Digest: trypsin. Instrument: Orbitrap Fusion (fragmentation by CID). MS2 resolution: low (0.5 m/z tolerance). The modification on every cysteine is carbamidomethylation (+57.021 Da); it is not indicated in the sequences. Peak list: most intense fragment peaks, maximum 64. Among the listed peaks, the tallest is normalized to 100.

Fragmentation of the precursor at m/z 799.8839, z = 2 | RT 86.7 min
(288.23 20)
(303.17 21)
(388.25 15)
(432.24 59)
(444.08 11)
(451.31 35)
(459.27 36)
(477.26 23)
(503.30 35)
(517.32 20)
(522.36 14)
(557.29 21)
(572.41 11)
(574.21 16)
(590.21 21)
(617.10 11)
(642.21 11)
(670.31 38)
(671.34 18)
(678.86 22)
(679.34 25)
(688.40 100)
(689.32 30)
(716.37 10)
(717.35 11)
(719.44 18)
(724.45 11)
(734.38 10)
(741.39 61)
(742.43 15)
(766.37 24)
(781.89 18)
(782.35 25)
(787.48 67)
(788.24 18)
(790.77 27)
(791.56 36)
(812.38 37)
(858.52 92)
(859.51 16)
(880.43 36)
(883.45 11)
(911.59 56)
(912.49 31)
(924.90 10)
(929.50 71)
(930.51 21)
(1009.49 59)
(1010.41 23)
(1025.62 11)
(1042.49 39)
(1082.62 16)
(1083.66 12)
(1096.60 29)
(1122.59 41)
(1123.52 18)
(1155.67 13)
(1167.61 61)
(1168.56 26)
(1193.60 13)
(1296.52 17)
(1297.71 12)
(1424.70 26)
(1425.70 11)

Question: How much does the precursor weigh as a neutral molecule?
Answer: That works out to 1597.753 Da: (m/z − 1.00728) × 2.

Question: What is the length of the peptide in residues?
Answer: Length: 13 residues.

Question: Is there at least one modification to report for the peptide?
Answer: None.

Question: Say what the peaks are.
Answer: 288.23 y2+ +IR | 451.31 y3+ +Y | 522.36 y4+ +A | 766.37 y6+ +DE | 880.43 y7+ +N | 1009.49 y8+ +E | 1122.59 y9+ +L | 1193.60 y10+ +A | 678.86 y11++ +Y | 477.26 b4+ | 590.21 b5+ +L | 719.44 b6+ +E | 1424.70 b12+ | 388.25 b3-H2O+ | 459.27 b4-H2O+ | 572.41 b5-H2O+ | 790.77 prec-H2O++ | 1010.41 y8+ isotope | 1123.52 y9+ isotope | 1425.70 b12+ isotope

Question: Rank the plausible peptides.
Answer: EIYALENDEAYIR, almost certain, 99%